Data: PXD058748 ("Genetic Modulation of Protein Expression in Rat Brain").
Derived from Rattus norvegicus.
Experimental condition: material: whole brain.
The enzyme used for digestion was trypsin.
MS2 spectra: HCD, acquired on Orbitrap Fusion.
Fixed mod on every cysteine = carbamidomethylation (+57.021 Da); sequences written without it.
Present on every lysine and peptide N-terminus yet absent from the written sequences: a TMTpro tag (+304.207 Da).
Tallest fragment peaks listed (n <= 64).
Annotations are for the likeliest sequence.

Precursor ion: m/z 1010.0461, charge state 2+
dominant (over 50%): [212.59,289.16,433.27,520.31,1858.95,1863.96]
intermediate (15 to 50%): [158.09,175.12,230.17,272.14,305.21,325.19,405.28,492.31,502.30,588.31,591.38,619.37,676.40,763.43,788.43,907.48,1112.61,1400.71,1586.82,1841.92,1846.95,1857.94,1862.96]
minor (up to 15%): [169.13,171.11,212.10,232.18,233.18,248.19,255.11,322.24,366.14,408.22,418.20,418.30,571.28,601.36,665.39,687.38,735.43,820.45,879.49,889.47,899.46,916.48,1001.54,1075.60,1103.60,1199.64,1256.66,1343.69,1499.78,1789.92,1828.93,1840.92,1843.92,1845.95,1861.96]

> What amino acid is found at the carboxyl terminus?
Arginine (R).

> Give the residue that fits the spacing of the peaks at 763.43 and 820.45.
The gap equals 57.02 and corresponds to glycine (G), which has a residue mass of 57.02.

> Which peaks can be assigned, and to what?
175.12: y1
289.16: y2
418.20: y3
588.31: y5
687.38: y6
788.43: y7
916.48: y8
1112.61: y10
1199.64: y11
1256.66: y12
1343.69: y13
1400.71: y14
1499.78: y15
1586.82: y16
433.27: b1
520.31: b2
619.37: b3
676.40: b4
763.43: b5
820.45: b6
907.48: b7
1103.60: b9
158.09: y1-NH3
272.14: y2-NH3
571.28: y5-NH3
899.46: y8-NH3
502.30: b2-H2O
601.36: b3-H2O
889.47: b7-H2O
405.28: a1
492.31: a2
591.38: a3
879.49: a7
1075.60: a9
1001.54: parent-NH3++
171.11: internal-GL
325.19: internal-PVQ
305.21: cleaved tag

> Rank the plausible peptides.
QSVGSGSPVQTVGLENR
P(correct): 99%
Other possibilities: none